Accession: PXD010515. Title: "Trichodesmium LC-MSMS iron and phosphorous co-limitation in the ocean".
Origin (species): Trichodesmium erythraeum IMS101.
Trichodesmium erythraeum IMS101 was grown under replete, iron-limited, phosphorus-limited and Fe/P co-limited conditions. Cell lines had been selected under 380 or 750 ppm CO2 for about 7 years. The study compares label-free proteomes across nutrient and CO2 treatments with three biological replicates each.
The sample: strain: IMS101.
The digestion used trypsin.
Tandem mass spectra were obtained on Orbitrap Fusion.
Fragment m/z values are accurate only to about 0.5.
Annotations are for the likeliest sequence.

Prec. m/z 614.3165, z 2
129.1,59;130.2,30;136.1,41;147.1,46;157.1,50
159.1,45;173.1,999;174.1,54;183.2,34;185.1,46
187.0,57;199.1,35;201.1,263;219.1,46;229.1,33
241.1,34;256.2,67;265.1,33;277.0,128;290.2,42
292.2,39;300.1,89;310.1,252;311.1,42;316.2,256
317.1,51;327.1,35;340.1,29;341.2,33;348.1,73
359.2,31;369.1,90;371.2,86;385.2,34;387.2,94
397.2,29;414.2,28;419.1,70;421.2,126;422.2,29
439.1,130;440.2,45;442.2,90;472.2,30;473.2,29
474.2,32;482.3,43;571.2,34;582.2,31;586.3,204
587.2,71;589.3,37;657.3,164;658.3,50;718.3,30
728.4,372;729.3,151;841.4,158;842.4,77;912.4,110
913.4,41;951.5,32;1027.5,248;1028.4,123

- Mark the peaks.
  [(147.1, "y1 +K"), (310.1, "y2 +Y"), (439.1, "y3 +E"), (586.3, "y4 +F"), (657.3, "y5 +A"), (728.4, "y6 +A"), (841.4, "y7 +L"), (912.4, "y8 +A"), (1027.5, "y9 +D"), (201.1, "b2 +SL"), (316.2, "b3 +D"), (387.2, "b4 +A"), (571.2, "b6 +LA"), (129.1, "y1-H2O"), (292.2, "y2-H2O"), (183.2, "b2-H2O"), (369.1, "b4-H2O"), (482.3, "b5-H2O"), (173.1, "a2"), (359.2, "a4"), (472.2, "a5"), (421.2, "y3-H2O or y7 2+"), (136.1, "imm(Y)"), (440.2, "y3 isotope"), (587.2, "y4 isotope"), (658.3, "y5 isotope"), (729.3, "y6 isotope"), (842.4, "y7 isotope"), (913.4, "y8 isotope"), (1028.4, "y9 isotope")]

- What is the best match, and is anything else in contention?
    SLDALAAFEYK	0.99

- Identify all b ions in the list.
  b2, b3, b4 and b6.